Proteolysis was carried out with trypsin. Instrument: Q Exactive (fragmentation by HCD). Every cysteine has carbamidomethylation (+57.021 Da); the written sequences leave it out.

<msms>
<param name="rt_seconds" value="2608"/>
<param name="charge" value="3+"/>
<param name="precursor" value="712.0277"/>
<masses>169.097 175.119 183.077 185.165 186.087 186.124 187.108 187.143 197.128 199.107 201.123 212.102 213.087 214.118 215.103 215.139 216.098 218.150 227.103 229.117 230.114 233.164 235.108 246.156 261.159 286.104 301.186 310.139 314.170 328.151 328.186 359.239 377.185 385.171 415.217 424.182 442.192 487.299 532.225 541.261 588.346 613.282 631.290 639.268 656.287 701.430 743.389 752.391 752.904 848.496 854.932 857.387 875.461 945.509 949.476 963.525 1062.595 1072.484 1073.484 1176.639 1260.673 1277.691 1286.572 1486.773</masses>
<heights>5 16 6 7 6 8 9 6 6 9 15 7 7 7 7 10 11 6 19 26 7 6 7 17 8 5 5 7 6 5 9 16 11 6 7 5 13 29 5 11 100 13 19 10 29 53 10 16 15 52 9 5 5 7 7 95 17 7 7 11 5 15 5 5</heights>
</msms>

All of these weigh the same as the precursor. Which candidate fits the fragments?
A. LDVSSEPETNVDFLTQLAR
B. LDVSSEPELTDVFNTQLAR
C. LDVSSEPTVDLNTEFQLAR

LDVSSEPETNVDFLTQLAR (A). Matched ions (b and y): 19 for A, 12 for B and 9 for C.

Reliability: 0.99
Interpreted peaks:
  175.119 y1
  246.156 y2
  359.239 y3
  487.299 y4
  588.346 y5
  701.430 y6
  848.496 y7
  963.525 y8
  1062.595 y9
  1176.639 y10
  1277.691 y11
  752.391 y13(2+)
  229.117 b2
  328.186 b3
  415.217 b4
  631.290 b6
  857.387 b8
  1072.484 b10
  1286.572 b12
  945.509 y8-H2O
  743.389 y13-H2O(2+)
  613.282 b6-H2O
  201.123 a2
  169.097 int VS-H2O
  186.124 int NV-CO
  187.108 int VS
  187.143 int LT-CO
  197.128 int LT-H2O
  199.107 int EP-CO
  212.102 int TQ-H2O
  214.118 int NV
  215.103 int DV
  215.139 int LT
  216.098 int TN
  227.103 int EP
  230.114 int TQ
  233.164 int FL-CO
  261.159 int FL
  310.139 int PET-H2O
  328.151 int PET
  442.192 int PETN
  541.261 int PETNV
  656.287 int PETNVD
  1073.484 b10 M+1